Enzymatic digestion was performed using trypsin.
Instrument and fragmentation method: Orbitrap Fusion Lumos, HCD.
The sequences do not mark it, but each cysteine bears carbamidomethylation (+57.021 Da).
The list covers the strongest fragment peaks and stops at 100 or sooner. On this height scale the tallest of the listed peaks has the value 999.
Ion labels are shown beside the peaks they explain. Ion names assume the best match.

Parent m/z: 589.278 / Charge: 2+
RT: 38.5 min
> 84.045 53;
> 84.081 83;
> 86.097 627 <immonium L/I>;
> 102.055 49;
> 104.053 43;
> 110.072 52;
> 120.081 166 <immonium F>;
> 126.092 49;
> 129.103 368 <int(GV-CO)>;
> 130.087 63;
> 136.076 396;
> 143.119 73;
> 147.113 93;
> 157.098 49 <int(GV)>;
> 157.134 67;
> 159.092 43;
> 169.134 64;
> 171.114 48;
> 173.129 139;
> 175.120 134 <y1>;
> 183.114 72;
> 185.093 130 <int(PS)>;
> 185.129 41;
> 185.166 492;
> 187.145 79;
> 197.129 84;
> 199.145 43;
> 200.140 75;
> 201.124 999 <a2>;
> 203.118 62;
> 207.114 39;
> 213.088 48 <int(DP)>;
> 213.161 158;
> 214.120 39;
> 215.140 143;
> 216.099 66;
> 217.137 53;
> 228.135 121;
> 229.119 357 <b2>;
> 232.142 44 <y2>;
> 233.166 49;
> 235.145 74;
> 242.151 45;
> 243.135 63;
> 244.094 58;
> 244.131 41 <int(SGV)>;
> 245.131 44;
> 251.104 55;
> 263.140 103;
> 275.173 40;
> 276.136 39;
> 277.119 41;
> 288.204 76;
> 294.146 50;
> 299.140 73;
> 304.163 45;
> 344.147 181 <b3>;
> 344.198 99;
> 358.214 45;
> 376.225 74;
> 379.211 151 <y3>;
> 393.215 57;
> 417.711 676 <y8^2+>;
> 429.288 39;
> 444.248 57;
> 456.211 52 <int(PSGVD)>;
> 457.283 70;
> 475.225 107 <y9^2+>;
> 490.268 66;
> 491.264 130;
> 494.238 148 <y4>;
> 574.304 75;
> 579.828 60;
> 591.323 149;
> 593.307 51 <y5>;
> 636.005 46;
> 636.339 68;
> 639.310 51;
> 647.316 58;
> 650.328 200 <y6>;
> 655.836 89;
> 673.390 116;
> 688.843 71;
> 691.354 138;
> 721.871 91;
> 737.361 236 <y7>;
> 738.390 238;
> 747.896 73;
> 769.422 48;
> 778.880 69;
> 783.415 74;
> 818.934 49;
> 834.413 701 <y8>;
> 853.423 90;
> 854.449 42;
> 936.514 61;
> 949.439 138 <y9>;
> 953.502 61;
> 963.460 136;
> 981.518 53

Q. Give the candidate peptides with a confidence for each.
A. {"DLDPSGVDFGR": "very high, 99%"}

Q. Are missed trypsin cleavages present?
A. No.

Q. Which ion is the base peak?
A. At m/z 201.124: a2, corresponding to the first 2 residues (DL), charge 1+, minus CO.

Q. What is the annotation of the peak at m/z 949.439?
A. The ion y9 gives the peak at m/z 949.439; it corresponds to the last 9 residues (DPSGVDFGR), charge 1+.

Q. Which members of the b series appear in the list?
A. b2 and b3.